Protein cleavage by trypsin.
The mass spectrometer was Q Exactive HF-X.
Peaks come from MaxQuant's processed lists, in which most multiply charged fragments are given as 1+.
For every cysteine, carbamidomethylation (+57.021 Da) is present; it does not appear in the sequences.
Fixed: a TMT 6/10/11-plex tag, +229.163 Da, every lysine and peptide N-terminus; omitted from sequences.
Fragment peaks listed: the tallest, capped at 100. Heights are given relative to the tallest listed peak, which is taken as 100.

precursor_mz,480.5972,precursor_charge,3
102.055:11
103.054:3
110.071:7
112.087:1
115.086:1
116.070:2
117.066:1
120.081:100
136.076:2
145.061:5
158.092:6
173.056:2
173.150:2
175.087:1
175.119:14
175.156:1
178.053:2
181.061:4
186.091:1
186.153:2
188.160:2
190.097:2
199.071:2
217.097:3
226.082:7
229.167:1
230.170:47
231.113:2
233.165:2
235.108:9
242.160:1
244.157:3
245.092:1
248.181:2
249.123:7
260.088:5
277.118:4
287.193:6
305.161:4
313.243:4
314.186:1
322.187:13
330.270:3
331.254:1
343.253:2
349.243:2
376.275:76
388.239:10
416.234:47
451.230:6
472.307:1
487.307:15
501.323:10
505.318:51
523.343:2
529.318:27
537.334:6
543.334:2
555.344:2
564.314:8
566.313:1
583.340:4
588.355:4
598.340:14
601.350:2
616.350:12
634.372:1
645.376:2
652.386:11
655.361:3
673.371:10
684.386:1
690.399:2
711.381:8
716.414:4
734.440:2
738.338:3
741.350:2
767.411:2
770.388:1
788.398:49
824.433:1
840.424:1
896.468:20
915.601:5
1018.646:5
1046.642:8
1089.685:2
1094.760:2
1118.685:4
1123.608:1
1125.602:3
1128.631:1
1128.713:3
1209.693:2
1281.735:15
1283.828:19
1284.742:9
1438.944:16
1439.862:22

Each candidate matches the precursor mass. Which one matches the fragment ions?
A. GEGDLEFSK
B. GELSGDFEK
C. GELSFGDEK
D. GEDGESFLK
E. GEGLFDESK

Choice B (GELSGDFEK). Matches (b and y ions) = 3 for A, 11 for B, 7 for C, 3 for D and 3 for E.

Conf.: 99%
Peak identities: 376.275 (y1), 505.318 (y2), 652.386 (y3), 767.411 (y4), 824.433 (y5), 287.193 (b1), 416.234 (b2), 529.318 (b3), 616.350 (b4), 673.371 (b5), 788.398 (b6), 487.307 (y2-H2O), 244.157 (y2-H2O++), 634.372 (y3-H2O), 598.340 (b4-H2O), 655.361 (b5-H2O), 770.388 (b6-H2O), 388.239 (a2), 501.323 (a3), 588.355 (a4), 645.376 (a5), 117.066 (int(SG-CO)), 145.061 (int(SG)), 173.056 (int(GD)), 249.123 (int(FE-CO)), 260.088 (int(SGD)), 277.118 (int(FE)), 102.055 (imm E), 120.081 (imm F), 230.170 (intact tag)